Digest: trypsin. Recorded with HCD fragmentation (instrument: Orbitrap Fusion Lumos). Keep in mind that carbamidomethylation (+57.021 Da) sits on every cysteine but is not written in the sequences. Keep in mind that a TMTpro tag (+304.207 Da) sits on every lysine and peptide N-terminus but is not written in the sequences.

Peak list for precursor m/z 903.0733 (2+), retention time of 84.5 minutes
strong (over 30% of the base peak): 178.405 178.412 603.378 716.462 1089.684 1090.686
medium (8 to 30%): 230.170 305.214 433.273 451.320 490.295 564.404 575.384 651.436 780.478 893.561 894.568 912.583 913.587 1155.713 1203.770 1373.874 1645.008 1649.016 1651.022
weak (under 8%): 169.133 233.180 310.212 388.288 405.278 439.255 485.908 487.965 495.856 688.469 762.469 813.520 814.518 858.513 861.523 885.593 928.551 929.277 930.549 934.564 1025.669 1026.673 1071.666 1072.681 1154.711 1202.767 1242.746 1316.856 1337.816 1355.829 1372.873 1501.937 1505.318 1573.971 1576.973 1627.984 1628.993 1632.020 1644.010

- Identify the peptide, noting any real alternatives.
  QGLLPVLESLK
Est. probability: 99%
Other contenders: n/a

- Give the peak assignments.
  451.32 = y1, 564.40 = y2, 651.44 = y3, 780.48 = y4, 893.56 = y5, 1089.68 = y7, 1202.77 = y8, 1372.87 = y10, 433.27 = b1, 490.30 = b2, 603.38 = b3, 716.46 = b4, 813.52 = b5, 912.58 = b6, 1025.67 = b7, 1154.71 = b8, 762.47 = y4-H2O, 1071.67 = y7-H2O, 405.28 = a1, 575.38 = a3, 688.47 = a4, 894.57 = precursor-NH3(2+), 310.21 = int(LPV), 439.26 = int(PVLE), 305.21 = cleaved tag